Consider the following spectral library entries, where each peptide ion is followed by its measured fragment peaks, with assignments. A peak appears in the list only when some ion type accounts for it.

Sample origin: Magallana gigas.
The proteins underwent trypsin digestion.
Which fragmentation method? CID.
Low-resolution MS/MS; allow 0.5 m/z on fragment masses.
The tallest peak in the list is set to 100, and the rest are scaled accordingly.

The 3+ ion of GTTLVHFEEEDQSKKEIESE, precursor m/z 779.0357
596.91 28 y10++
609.31 26 b6
661.35 10 y11++
692.77 10 y17+++
720.48 14 y18-H2O+++
734.20 10 y6
864.17 36 y14++
923.70 9 y15-H2O++
930.11 7 b16++
932.62 100 y15++
949.46 7 y8
973.15 15 y16-H2O++
977.65 7 b17-H2O++
982.06 50 y16++
986.56 11 b17++ or a9
1038.50 21 y17++
1042.37 8 b18-H2O++ or b18-NH3++
1051.20 27 b18++
1089.13 19 y18++
1094.77 7 b19++
1143.62 7 b10
Match confidence: 0.99

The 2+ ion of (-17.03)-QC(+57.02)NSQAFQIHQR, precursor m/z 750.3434
303.28 21 y2
386.21 12 b3
440.28 65 y3
441.29 14 y3 M+1
455.20 22 b4-H2O
473.26 25 b4
553.32 45 y4
554.37 11 y4 M+1
584.28 14 b5-NH3
601.26 23 b5
615.03 11 y10++
672.23 100 b6
673.26 28 b6 M+1
681.33 72 y5
682.46 17 y5 M+1
741.17 42 p-H2O++
819.28 19 b7
828.47 73 y6
829.46 24 y6 M+1
882.54 10 y7-NH3
899.48 58 y7
900.47 25 y7 M+1
1027.52 11 y8
1060.47 23 b9
1197.48 29 b10
Match confidence: 0.99

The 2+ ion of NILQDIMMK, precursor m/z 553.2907
200.17 18 a2
228.19 15 b2
341.36 10 b3
409.35 5 y3
496.52 7 y8++
522.36 4 y4
544.49 15 p-H2O++
637.42 8 y5
765.46 25 y6
766.52 4 y6 M+1
878.52 100 y7
879.48 17 y7 M+1
Match confidence: 0.99

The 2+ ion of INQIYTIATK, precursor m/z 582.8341
228.13 12 b2
248.16 5 y2
319.24 12 y3
356.26 29 b3
432.28 8 y4
452.30 13 b4-NH3
460.40 17 y8-H2O++
469.32 34 b4
470.32 4 b4 M+1
526.32 23 y9++
533.23 17 y5
573.61 52 p-H2O++
632.24 10 b5
678.53 4 y6-H2O
696.41 100 y6
697.39 26 y6 M+1
733.32 5 b6
809.46 45 y7
810.48 17 y7 M+1
937.47 52 y8
938.51 17 y8 M+1
1051.48 5 y9
1052.48 4 y9 M+1
Match confidence: 0.99

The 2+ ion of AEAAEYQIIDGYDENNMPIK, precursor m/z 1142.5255
357.30 24 y3
635.32 10 b6
716.36 10 y6
763.33 18 b7
845.41 23 y7
876.34 51 b8
877.40 16 b8 M+1
960.39 76 y8
971.54 11 y16++ or b9-H2O
989.52 43 b9
990.50 16 b9 M+1
1104.46 56 b10
1106.82 11 y19++
1123.44 19 y9
1180.46 83 y10
1181.45 30 y10 M+1
1295.48 100 y11
1296.48 53 y11 M+1
1324.57 24 b12
1325.63 18 b12 M+1
1408.57 89 y12
1409.55 38 y12 M+1
1439.60 13 b13
1521.67 37 y13
1522.73 23 y13 M+1
1632.69 14 y14-NH3
1649.69 15 y14
1650.81 16 y14 M+1
1812.86 13 y15
Match confidence: 0.99

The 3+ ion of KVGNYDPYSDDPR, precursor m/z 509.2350
272.19 70 y2
295.20 10 y5++
339.29 10 b6++
425.33 39 y7++
502.21 16 y4
570.38 9 b10++
589.23 68 y5
618.88 50 b11-H2O++
627.87 100 b11++
677.32 42 b6
678.27 8 b6 M+1
774.34 9 b7
849.33 9 y7
Match confidence: 0.99